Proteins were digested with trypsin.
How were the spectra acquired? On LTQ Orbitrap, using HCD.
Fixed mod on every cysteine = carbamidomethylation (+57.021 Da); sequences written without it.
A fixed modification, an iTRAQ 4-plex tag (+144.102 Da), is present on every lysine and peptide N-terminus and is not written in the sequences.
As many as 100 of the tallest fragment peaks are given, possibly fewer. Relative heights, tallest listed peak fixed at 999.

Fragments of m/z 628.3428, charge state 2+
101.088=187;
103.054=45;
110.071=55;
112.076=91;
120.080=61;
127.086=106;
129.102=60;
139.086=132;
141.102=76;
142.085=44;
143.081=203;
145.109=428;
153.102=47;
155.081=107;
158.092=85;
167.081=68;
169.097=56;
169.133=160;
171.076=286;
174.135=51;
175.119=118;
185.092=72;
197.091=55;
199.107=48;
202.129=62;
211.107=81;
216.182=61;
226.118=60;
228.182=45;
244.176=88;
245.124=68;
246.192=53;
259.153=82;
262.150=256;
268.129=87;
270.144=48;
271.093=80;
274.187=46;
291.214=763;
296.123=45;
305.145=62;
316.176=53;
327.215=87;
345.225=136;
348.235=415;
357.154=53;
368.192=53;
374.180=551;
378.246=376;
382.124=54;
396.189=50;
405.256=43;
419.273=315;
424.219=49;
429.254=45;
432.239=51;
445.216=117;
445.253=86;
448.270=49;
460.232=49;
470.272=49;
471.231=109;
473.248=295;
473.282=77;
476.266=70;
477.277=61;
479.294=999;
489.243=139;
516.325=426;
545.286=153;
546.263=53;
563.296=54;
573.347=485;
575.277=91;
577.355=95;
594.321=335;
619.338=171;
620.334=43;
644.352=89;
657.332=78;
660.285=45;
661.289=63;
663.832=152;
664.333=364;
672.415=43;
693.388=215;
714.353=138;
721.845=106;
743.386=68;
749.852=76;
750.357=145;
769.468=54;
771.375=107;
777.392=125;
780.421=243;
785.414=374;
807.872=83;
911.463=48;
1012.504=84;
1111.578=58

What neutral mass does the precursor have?
Subtract 1.00728 from the m/z and multiply the result by 2: 1254.671 Da.

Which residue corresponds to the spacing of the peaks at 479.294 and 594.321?
Observed difference: 115.027. Matching residue: aspartate (D). Residue mass: 115.027.

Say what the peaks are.
291.214 [y1 +K], 378.246 [y2 +S], 479.294 [y3 +T], 594.321 [y4 +D], 693.388 [y5 +V], 780.421 [y6 +S], 911.463 [y7 +M], 1012.504 [y8 +T], 244.176 [b1 +V], 345.225 [b2 +T], 476.266 [b3 +M], 563.296 [b4 +S], 777.392 [b6 +VD], 274.187 [y1-NH3], 327.215 [b2-H2O], 545.286 [b4-H2O], 644.352 [b5-H2O], 216.182 [a1], 448.270 [a3], 619.338 [precursor-H2O++], 145.109 [whole tag]

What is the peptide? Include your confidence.
1) VTMSVDTSK (very high, 99%)

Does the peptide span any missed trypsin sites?
None.